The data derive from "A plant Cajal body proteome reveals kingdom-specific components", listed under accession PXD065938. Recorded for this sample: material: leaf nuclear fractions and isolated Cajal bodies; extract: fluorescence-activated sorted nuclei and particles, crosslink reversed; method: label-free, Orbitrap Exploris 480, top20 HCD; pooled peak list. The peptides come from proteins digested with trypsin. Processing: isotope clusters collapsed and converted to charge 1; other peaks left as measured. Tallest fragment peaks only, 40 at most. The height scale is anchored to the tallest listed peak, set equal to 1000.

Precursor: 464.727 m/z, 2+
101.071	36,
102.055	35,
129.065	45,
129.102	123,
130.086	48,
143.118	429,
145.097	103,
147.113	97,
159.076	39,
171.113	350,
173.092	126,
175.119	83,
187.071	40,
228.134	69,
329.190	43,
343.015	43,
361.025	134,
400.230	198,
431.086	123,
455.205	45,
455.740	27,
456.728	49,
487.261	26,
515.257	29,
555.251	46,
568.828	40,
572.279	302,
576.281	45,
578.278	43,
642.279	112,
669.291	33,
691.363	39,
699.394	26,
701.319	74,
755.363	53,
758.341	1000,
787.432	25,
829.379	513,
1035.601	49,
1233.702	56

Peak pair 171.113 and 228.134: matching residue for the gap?
The match is glycine (G): gap 57.021, residue mass 57.021.

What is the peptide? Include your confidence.
VAGEGDAGPR (confidence 99%)

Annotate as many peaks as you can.
758.341: y8; 829.379: y9; 143.118: a2; 171.113: b2; 572.279: y6; 400.230: y4; 175.119: y1; 701.319: y7; 228.134: b3; 555.251: y6-NH3; 129.065: internal AG; 329.190: y3; 187.071: internal GE; 159.076: internal GE-CO; 101.071: internal AG-CO; 102.055: immonium E; 515.257: y5

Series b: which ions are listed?
b2 and b3.

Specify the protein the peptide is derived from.
DnaJ homolog 1, mitochondrial (LOC104231833, A0A1U7X0K0, Nicotiana sylvestris), residues 319 to 328; number of other genes with the same peptide: 1.